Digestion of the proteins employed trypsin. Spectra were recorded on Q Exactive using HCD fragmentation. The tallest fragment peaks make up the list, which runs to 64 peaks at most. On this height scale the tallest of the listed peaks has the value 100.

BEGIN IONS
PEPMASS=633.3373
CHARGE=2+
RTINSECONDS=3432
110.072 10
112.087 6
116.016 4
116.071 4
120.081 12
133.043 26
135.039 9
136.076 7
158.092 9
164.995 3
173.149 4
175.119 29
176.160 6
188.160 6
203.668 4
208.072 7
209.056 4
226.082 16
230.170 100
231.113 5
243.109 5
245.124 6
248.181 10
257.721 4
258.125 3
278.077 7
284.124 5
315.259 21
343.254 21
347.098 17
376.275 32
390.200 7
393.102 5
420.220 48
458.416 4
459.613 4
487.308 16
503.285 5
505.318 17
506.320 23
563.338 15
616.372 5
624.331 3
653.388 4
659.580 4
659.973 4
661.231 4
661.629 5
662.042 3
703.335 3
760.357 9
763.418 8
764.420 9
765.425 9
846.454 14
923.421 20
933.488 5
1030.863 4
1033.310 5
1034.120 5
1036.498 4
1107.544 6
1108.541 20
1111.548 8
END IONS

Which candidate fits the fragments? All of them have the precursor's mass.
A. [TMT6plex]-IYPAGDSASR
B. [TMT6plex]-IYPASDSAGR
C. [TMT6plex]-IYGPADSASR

C, which is [TMT6plex]-IYGPADSASR. Matched b and y ions per candidate: 8 for A, 5 for B and 10 for C.

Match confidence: 99%
Peaks accounted for: y1+ at 175.119, y4+ at 420.220, y7+ at 703.335, y8+ at 760.357, y9+ at 923.421, b1+ at 343.254, b2+ at 506.320, b3+ at 563.338, b6+ at 846.454, b7+ at 933.488, y1-NH3+ at 158.092, y2-NH3+ at 245.124, a1+ at 315.259, precursor-H2O++ at 624.331, int PAD at 284.124, imm. R-NH3 at 112.087, imm. Y at 136.076, intact tag at 230.170